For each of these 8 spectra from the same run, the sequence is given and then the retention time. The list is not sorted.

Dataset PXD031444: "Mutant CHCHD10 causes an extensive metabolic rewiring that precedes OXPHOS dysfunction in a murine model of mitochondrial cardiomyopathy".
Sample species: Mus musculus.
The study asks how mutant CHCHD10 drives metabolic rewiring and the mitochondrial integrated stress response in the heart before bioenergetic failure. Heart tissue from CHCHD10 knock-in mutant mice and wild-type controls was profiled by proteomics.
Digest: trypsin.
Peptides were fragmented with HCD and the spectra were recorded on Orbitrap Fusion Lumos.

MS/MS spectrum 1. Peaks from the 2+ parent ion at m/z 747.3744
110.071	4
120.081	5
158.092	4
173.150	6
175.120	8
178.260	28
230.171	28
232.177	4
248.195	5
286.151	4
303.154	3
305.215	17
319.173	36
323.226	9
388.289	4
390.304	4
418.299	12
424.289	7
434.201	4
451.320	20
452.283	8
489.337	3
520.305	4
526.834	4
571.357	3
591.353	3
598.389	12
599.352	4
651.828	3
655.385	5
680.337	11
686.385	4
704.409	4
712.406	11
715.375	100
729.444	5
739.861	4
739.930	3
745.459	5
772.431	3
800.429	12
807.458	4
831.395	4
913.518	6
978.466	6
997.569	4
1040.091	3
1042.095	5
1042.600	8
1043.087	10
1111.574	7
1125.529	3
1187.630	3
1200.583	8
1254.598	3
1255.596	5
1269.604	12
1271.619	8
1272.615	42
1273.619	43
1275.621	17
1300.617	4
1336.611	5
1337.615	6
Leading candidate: [TMTpro]-FFSNLM[Oxidation]DSGR, probability 99%
Peak assignments:
715.375 prec-CH4SO++
319.173 y3+
305.215 tag ion
800.429 b4+
452.283 b1+
175.120 y1+
1111.574 b7-CH4SO+
424.289 a1+
913.518 b5+
978.466 y9-CH4SO+
120.081 imm. F
686.385 b3+
831.395 y8-CH4SO+
599.352 b2+
158.092 y1-NH3+
434.201 y4+
772.431 a4+
571.357 a2+
Eluted at 60.8 min

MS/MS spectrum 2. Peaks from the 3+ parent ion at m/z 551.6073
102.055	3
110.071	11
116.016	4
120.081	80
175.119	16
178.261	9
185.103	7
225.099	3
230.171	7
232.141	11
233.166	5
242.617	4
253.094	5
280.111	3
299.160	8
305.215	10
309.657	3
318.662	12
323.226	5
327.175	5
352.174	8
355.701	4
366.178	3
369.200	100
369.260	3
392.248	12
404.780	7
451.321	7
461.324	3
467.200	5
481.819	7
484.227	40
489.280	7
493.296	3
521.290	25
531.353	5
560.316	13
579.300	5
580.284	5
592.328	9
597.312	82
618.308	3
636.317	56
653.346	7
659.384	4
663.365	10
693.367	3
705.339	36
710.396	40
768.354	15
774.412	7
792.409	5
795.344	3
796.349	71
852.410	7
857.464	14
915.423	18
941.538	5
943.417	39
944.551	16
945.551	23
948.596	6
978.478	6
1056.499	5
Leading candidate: [TMTpro]-SEDC[Carbamidomethyl]FILDHGR, probability 99%
Peak assignments:
369.200 y3+
597.312 y5+
120.081 imm. F
796.349 b4+
636.317 b3+
484.227 y4+
710.396 y6+
943.417 b5+
521.290 b2+
915.423 a5+
175.119 y1+
768.354 a4+
857.464 y7+
392.248 b1+
110.071 imm. H
232.141 y2+
305.215 tag ion
352.174 y3-NH3+
299.160 y5++
185.103 y3++
253.094 DH internal
580.284 y5-NH3+
579.300 y5-H2O+
467.200 y4-NH3+
1056.499 b6+
355.701 y6++
242.617 y4++
102.055 imm. E
225.099 DH-CO internal
693.367 y6-NH3+
366.178 LDH internal
493.296 a2+
618.308 b3-H2O+
Eluted at 40.1 min

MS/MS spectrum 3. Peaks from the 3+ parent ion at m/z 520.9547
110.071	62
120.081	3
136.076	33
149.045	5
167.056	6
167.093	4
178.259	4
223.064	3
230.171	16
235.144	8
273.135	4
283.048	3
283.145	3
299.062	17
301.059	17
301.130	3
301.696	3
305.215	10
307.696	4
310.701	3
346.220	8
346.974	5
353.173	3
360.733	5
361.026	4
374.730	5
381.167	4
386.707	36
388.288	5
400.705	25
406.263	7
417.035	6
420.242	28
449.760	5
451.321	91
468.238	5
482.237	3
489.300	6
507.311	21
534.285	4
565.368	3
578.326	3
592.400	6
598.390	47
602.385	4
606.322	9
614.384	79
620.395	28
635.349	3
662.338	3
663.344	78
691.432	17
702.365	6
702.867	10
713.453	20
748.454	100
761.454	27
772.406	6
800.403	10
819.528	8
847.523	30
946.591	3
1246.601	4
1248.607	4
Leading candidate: [TMTpro]-DWGHYFK[TMTpro], probability 99%
Peak assignments:
451.321 y1+
663.344 b3+
110.071 imm. H
598.390 y2+
136.076 imm. Y
420.242 b1+
761.454 y3+
400.705 b4++
800.403 b4+
305.215 tag ion
606.322 b2+
772.406 a4+
449.760 y4++
273.135 HY-CO internal
381.167 WGH internal
120.081 imm. F
301.130 HY internal
482.237 b5++
635.349 a3+
578.326 a2+
Eluted at 56.8 min

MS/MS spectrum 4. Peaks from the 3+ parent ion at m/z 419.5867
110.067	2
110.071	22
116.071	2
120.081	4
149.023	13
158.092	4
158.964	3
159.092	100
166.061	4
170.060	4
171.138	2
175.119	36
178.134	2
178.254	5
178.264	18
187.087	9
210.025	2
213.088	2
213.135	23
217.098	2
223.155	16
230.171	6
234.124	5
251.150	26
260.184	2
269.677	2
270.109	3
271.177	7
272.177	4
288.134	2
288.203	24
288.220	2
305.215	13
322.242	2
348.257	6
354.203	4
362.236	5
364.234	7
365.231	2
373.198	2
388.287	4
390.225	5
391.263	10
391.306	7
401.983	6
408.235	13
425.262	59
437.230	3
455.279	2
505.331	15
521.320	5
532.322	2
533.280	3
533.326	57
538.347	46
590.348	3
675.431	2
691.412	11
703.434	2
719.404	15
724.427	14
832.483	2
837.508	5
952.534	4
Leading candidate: [TMTpro]-DLWLHIR, probability 99%
Peak assignments:
159.092 imm. W
425.262 y3+
533.326 b2+
538.347 y4+
175.119 y1+
251.150 LH internal
288.203 y2+
213.135 y3++
110.071 imm. H
223.155 LH-CO internal
505.331 a2+
719.404 b3+
724.427 y5+
305.215 tag ion
408.235 y3-NH3+
691.412 a3+
364.234 LHI internal
271.177 y2-NH3+
837.508 y6+
521.320 y4-NH3+
354.203 y5-NH3++
158.092 y1-NH3+
437.230 WLH internal
269.677 y4++
832.483 b4+
Eluted at 59.9 min

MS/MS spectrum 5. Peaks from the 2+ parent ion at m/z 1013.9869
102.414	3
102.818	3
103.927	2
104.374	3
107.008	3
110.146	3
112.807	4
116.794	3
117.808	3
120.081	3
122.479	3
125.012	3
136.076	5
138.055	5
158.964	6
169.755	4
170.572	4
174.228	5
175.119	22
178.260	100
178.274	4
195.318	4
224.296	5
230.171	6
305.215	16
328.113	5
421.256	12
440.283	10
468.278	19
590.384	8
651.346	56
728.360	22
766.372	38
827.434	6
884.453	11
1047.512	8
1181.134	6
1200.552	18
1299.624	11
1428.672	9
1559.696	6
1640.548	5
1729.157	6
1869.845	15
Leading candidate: [TMTpro]-YMEVGYVDDTEFVR, probability 90%
Peak assignments:
651.346 y5+
766.372 y6+
175.119 y1+
728.360 b3+
468.278 b1+
1200.552 y10+
305.215 tag ion
421.256 y3+
884.453 b5+
1299.624 y11+
440.283 a1+
1428.672 y12+
1047.512 b6+
1559.696 y13+
827.434 b4+
136.076 imm. Y
120.081 imm. F
Eluted at 72.4 min

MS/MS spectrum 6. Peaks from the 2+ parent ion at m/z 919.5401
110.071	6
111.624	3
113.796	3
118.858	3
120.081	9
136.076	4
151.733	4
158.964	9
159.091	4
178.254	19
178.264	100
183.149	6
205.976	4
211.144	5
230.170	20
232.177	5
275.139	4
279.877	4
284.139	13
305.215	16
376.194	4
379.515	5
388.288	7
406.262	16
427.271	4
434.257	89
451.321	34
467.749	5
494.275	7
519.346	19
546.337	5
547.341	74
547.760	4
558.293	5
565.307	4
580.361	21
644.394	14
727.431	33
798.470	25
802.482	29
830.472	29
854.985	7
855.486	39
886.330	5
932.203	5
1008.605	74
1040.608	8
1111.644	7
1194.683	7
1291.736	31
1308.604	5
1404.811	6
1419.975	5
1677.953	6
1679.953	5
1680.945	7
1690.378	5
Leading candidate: [TMTpro]-ELPWPLAFEK[TMTpro], probability 99%
Peak assignments:
434.257 b1+
547.341 b2+
1008.605 y6+
451.321 y1+
727.431 y3+
1291.736 y8+
802.482 a4+
830.472 b4+
798.470 y4+
580.361 y2+
519.346 a2+
305.215 tag ion
406.262 a1+
644.394 b3+
284.139 PW internal
120.081 imm. F
1040.608 b6+
1111.644 b7+
494.275 LPWP internal
1194.683 y7+
183.149 LP-CO internal
1404.811 y9+
211.144 LP internal
558.293 PLAFE internal
159.091 imm. W
Eluted at 101.4 min

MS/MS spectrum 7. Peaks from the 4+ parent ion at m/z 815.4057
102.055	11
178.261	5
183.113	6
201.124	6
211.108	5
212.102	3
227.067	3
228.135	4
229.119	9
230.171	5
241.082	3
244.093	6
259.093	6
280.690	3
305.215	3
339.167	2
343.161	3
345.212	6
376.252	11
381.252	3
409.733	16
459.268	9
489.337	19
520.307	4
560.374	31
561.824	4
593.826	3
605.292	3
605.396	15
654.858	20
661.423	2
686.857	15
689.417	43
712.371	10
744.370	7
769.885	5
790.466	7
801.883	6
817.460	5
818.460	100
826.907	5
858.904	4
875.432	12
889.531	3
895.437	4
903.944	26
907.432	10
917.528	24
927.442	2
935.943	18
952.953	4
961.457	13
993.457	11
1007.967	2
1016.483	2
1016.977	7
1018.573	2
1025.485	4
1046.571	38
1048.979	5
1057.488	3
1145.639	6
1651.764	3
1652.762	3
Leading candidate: [TMTpro]-ALAEEVEVQDGPNDDGEM[Oxidation]FMRPGK[TMTpro], probability 85% or [TMTpro]-ALAEEVEVQDGPNDDGEMFM[Oxidation]RPGK[TMTpro], probability 10%
The peaks do not settle the modification site.
Peak assignments for the first candidate:
818.460 b5+
689.417 b4+
1046.571 b7+
560.374 b3+
903.944 y14-CH4SO++
917.528 b6+
654.858 y9-CH4SO++
489.337 b2+
935.943 y14++
686.857 y9++
605.396 y3+
961.457 y15-CH4SO++
875.432 y13-CH4SO++
102.055 imm. E
376.252 b1+
993.457 y15++
907.432 y13++
712.371 y10-CH4SO++
229.119 EV internal
744.370 y10++
790.466 a5+
244.093 QD internal
201.124 EV-CO internal
1145.639 b8+
801.883 y11++
259.093 EE internal
769.885 y11-CH4SO++
1048.979 y16-NH3++
826.907 y12-CH4SO++
211.108 EV-H2O internal
858.904 y12++
1025.485 y16-CH4SO++
561.824 y7-CH4SO++
520.307 y6++
228.135 VQ internal
381.252 y4++
305.215 tag ion
593.826 y7++
343.161 VQD internal
605.292 y13+++
1057.488 y16++
212.102 PN internal
889.531 a6+
241.082 EE-H2O internal
661.423 a4+
1018.573 a7+
Eluted at 62.8 min

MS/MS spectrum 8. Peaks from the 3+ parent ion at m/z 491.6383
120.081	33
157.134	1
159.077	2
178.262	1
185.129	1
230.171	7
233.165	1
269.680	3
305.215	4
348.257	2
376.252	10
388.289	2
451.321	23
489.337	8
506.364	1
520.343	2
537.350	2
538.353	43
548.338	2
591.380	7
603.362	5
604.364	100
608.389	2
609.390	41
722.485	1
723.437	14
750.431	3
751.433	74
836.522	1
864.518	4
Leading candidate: [TMTpro]-ALDFIASK[TMTpro], probability 99%
Peak assignments:
604.364 b3+
751.433 b4+
538.353 y2+
609.390 y3+
120.081 imm. F
451.321 y1+
723.437 a4+
376.252 b1+
489.337 b2+
591.380 y3-H2O+
305.215 tag ion
864.518 b5+
269.680 y2++
348.257 a1+
520.343 y2-H2O+
159.077 AS internal
157.134 IA-CO internal
836.522 a5+
185.129 IA internal
Eluted at 74.2 min